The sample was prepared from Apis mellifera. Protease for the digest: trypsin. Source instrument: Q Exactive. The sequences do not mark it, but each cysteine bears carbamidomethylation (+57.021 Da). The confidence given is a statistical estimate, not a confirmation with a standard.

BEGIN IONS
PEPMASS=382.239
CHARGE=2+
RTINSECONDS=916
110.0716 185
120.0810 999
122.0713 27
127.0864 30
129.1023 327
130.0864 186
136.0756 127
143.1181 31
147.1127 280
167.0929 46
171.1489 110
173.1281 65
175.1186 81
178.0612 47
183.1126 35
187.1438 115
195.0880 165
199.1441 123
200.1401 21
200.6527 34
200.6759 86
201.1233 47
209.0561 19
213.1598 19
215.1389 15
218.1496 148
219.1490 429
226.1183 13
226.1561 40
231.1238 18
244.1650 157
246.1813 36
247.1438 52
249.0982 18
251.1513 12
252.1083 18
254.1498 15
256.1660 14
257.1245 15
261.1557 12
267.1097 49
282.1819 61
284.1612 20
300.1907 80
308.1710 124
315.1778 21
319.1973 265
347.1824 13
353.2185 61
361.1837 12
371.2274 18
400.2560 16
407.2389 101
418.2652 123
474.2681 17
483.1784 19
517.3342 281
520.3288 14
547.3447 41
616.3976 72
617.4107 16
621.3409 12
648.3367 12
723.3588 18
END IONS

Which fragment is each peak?
y1 147.1127 | y2 218.1496 | y3 319.1973 | y4 418.2652 | y5 517.3342 | y6 616.3976 | b2 247.1438 | y1-H2O 129.1023 | y1-NH3 130.0864 | y2-H2O 200.1401 | y2-NH3 201.1233 | y4-H2O 400.2560 | y6-NH3++ 300.1907 | a2 219.1490 | internal VV-CO 171.1489 | internal VV 199.1441 | internal VVTA 371.2274 | immonium F 120.0810

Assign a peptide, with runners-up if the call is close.
1) FVVVTAK, 99%

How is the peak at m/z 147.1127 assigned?
You are looking at y1 at m/z 147.1127, which corresponds to the last residue (K), charge 1+.